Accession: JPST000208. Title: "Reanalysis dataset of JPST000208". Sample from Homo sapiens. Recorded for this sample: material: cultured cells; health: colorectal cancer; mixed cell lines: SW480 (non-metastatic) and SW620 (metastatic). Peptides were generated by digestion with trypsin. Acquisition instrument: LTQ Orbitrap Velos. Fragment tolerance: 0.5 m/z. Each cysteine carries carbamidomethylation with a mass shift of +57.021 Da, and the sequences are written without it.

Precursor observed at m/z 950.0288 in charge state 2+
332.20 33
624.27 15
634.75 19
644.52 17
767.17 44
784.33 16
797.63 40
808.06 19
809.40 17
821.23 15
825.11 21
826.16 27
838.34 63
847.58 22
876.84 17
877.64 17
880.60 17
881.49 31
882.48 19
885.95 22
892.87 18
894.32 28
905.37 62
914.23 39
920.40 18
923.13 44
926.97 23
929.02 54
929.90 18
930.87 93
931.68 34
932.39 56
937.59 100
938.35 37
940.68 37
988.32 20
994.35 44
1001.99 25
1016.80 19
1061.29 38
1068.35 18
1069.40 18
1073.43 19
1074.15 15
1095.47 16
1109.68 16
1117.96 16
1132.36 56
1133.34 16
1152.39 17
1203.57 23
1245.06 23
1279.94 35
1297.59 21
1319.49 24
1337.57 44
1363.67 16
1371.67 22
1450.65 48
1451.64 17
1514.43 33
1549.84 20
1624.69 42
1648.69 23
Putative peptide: HIVVSCAAGVTISSIEKK
Confidence: secure, 99%
Modified residues: only the fixed ones; Elemental formula: C82H143N23O26S; Theoretical neutral mass: 1898.0295 Da; Precursor mass error: +7.1 ppm; Explained intensity: 33%; Backbone bonds with an ion: 11 of 17; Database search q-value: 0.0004; Taxon: Homo sapiens; Observed mass: 1898.043 Da
Labelled peaks: 905.37 y8, 1061.29 y10 +GV, 1132.36 y11 +A, 1203.57 y12 +A, 1363.67 y13 +C, 1450.65 y14 +S, 1648.69 y16 +VV, 825.11 y16++, 881.49 y17++ +I, 767.17 b7, 838.34 b8 +A, 994.35 b10 +GV, 1095.47 b11 +T, 1624.69 b16, 876.84 b17++ +K, 821.23 b8-NH3, 940.68 parent-H2O++, 1133.34 y11 isotope, 1451.64 y14 isotope